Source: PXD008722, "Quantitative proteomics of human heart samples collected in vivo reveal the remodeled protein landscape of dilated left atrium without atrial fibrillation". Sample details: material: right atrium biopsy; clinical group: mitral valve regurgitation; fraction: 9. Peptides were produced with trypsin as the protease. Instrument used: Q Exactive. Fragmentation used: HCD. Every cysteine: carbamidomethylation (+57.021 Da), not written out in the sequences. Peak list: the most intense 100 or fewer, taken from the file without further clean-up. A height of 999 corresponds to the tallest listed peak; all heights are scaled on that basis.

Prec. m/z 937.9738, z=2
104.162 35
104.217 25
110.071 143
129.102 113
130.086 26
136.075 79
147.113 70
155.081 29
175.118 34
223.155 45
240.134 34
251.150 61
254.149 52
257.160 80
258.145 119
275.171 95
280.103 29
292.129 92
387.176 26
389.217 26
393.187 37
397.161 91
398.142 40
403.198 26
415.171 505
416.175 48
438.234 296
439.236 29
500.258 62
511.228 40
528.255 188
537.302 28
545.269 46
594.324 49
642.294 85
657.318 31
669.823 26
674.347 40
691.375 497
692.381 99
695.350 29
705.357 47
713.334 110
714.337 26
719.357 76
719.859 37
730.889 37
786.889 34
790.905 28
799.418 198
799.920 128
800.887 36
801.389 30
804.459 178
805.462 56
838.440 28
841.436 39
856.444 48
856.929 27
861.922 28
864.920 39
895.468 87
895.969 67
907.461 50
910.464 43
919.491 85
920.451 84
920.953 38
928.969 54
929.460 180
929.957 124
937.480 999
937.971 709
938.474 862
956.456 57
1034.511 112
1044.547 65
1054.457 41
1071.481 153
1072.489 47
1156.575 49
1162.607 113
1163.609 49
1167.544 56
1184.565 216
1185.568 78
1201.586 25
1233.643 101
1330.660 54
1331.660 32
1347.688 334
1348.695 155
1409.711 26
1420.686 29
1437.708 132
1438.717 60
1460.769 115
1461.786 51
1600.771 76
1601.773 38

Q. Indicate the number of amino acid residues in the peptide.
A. Residue count: 16.

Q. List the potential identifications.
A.
* YNHINAKDDLPGVYQK, 99%

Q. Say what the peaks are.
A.
- 147.113: y1
- 275.171: y2
- 438.234: y3
- 537.302: y4
- 594.324: y5
- 691.375: y6
- 804.459: y7
- 919.491: y8
- 1034.511: y9
- 1162.607: y10
- 1233.643: y11
- 1347.688: y12
- 674.347: y12^2
- 1460.769: y13
- 730.889: y13^2
- 799.418: y14^2
- 856.444: y15^2
- 415.171: b3
- 528.255: b4
- 642.294: b5
- 713.334: b6
- 841.436: b7
- 956.456: b8
- 1071.481: b9
- 1184.565: b10
- 669.823: b12^2
- 1437.708: b13
- 719.357: b13^2
- 1600.771: b14
- 800.887: b14^2
- 864.920: b15^2
- 129.102: y1-H2O
- 130.086: y1-NH3
- 257.160: y2-H2O
- 258.145: y2-NH3
- 1330.660: y12-NH3
- 790.905: y14-NH3^2
- 397.161: b3-H2O
- 398.142: b3-NH3
- 511.228: b4-NH3
- 1054.457: b9-NH3
- 1167.544: b10-NH3
- 1420.686: b13-NH3
- 387.176: a3
- 500.258: a4
- 1156.575: a10
- 1409.711: a13
- 928.969: p-H2O^2
- 929.460: p-NH3^2
- 937.971: p^2
- 155.081: internal PG
- 223.155: internal HI-CO
- 251.150: internal HI
- 254.149: internal PGV
- 292.129: internal YQ
- 545.269: internal PGVYQ
- 110.071: imm. H
- 136.075: imm. Y
- 416.175: b3 isotope
- 439.236: y3 isotope
- 692.381: y6 isotope
- 714.337: b6 isotope
- 719.859: b13^2 isotope
- 799.920: y14^2 isotope
- 801.389: b14^2 isotope
- 805.462: y7 isotope
- 929.957: p-NH3^2 isotope
- 938.474: p^2 isotope
- 1072.489: b9 isotope
- 1163.609: y10 isotope
- 1185.568: b10 isotope
- 1331.660: y12-NH3 isotope
- 1348.695: y12 isotope
- 1438.717: b13 isotope
- 1601.773: b14 isotope

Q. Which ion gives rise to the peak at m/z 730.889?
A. The signal at m/z 730.889 is annotated y13^2: the last 13 residues (INAKDDLPGVYQK), charge 2+.

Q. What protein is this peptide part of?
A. Superkiller complex protein 3 (SKIC3, Q6PGP7), residues 87 to 102.

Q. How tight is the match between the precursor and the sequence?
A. Calc. m/z 937.9734, error +0.4 ppm.

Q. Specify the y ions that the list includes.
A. y1, y2, y3, y4, y5, y6, y7, y8, y9, y10, y11, y12, y13, y14 and y15.